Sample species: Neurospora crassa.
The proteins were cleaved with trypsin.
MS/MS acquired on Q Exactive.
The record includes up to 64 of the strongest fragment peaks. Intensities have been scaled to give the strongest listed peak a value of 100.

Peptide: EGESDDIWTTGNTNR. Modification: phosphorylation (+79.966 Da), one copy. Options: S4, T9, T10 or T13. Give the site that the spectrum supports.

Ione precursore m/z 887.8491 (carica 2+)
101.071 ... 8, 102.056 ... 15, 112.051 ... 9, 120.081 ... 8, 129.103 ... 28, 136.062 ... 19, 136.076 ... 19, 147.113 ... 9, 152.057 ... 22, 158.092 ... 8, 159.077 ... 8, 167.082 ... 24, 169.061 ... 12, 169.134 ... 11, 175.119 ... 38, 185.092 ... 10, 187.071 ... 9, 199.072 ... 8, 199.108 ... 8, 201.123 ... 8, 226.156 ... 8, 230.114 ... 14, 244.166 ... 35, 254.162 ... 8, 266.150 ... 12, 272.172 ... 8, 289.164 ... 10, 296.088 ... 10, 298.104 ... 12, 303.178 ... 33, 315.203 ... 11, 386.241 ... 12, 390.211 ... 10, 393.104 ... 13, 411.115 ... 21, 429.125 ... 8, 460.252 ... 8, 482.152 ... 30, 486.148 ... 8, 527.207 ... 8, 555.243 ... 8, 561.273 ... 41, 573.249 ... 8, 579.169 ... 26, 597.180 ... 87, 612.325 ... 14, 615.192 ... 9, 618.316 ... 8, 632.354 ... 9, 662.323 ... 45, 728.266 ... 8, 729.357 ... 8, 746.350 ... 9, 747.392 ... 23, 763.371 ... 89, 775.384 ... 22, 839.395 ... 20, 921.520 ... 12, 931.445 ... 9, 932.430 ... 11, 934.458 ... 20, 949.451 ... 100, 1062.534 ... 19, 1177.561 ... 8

S4 accounts for y7 at 763.371, y8 at 949.451 and y9 at 1062.534, which T9 cannot do. The assignment to S4 agrees with y6 at 662.323, y7 at 763.371 and y8 at 949.451, while the assignment to T10 does not. The ion evidence from y6 at 662.323, y7 at 763.371 and y8 at 949.451 matches a modified S4 and not a modification on T13. Modification site S4, peptide EGES[+79.9663]DDIWTTGNTNR.

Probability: 0.99
Peaks accounted for:
* 175.119 = y1
* 289.164 = y2
* 390.211 = y3
* 561.273 = y5
* 662.323 = y6
* 763.371 = y7
* 949.451 = y8
* 1062.534 = y9
* 1177.561 = y10
* 187.071 = b2
* 158.092 = y1-NH3
* 746.350 = y7-NH3
* 931.445 = y8-H2O
* 932.430 = y8-NH3
* 169.061 = b2-H2O
* 298.104 = b3-H2O
* 615.192 = b6-H3PO4
* 102.056 = a1
* 159.077 = a2